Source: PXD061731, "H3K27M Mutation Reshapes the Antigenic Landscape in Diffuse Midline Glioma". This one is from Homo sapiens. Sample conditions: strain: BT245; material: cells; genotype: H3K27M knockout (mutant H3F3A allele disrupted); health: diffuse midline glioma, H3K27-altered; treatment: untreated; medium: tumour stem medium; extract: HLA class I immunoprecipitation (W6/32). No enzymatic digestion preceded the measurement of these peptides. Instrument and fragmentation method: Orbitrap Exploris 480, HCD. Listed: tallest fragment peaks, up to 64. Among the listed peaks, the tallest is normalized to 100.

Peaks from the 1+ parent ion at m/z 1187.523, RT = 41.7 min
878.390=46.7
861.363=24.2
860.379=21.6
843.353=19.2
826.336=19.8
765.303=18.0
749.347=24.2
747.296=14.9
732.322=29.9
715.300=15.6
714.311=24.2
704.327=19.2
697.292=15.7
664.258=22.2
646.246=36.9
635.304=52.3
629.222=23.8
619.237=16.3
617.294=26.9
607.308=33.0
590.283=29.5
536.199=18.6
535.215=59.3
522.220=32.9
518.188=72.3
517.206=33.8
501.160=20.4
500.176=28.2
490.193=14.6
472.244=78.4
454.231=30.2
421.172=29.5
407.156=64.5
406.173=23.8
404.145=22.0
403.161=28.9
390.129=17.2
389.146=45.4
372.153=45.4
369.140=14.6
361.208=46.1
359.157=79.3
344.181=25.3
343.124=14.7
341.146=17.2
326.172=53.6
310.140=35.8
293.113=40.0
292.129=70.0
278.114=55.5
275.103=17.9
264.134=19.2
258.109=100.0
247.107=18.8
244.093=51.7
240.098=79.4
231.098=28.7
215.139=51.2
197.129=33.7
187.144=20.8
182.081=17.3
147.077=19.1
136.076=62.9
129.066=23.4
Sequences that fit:
1) LTEQYNEQY (prob. 99%)
Calculated mass: 1186.5142 Da
Explained intensity: 49%
Cleavages seen: 7 of 8
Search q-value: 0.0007
Protein's organism: Homo sapiens
Neutral mass: 1186.516 Da
Residues whose order the peaks leave open: L1-T2
Matched peaks:
| m/z | ion |
|---|---|
| 182.081 | y1 +Y |
| 310.140 | y2 +Q |
| 215.139 | b2 +LT |
| 344.181 | b3 +E |
| 472.244 | b4 +Q |
| 635.304 | b5 +Y |
| 749.347 | b6 +N |
| 878.390 | b7 +E |
| 292.129 | y2-H2O |
| 421.172 | y3-H2O |
| 535.215 | y4-H2O |
| 536.199 | y4-NH3 |
| 826.336 | y6-H2O |
| 454.231 | b4-H2O |
| 617.294 | b5-H2O |
| 732.322 | b6-NH3 |
| 860.379 | b7-H2O |
| 861.363 | b7-NH3 |
| 187.144 | a2 |
| 607.308 | a5 |
| 341.146 | TEQ-H2O internal |
| 359.157 | TEQ internal |
| 372.153 | NEQ internal |
| 389.146 | YNE-H2O internal |
| 406.173 | QYN internal |
| 407.156 | YNE internal |
| 522.220 | TEQY internal |
| 136.076 | imm(Y) |